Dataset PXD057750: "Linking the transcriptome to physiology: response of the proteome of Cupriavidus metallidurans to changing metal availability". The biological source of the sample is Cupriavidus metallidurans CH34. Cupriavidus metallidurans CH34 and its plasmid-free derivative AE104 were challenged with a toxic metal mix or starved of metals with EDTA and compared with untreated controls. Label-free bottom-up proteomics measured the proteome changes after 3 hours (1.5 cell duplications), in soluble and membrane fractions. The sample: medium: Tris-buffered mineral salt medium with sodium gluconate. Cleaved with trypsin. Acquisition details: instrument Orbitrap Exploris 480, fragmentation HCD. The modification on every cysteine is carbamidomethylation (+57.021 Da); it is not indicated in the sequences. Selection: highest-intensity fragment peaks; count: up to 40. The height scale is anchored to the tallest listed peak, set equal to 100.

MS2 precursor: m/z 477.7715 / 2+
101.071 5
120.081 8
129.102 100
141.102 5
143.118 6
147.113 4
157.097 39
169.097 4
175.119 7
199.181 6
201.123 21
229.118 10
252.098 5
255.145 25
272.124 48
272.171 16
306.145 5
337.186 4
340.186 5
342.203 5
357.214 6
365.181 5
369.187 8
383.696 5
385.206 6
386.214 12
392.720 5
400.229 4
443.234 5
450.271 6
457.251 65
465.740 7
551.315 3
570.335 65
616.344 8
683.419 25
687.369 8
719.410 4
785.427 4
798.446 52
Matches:
1. GVDLLANPR, probability 0.99
Calculated monoisotopic mass: 953.5294 Da; Precursor error: -1.0 ppm; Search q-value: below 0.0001; Protein: Pyridoxine/pyridoxamine 5'-phosphate oxidase (pdxH, Q1LK07); Species: Cupriavidus metallidurans; Observed mass: 953.528 Da
Peak identities: 129.102 a2, 157.097 b2, 175.119 y1, 201.123 int DL-CO, 229.118 int DL, 255.145 y2-NH3, 272.124 b3, 272.171 y2, 342.203 int DLL, 357.214 a4, 369.187 y3-NH3, 385.206 b4, 386.214 y3, 457.251 y4, 551.315 b6-H2O, 570.335 y5, 683.419 y6, 798.446 y7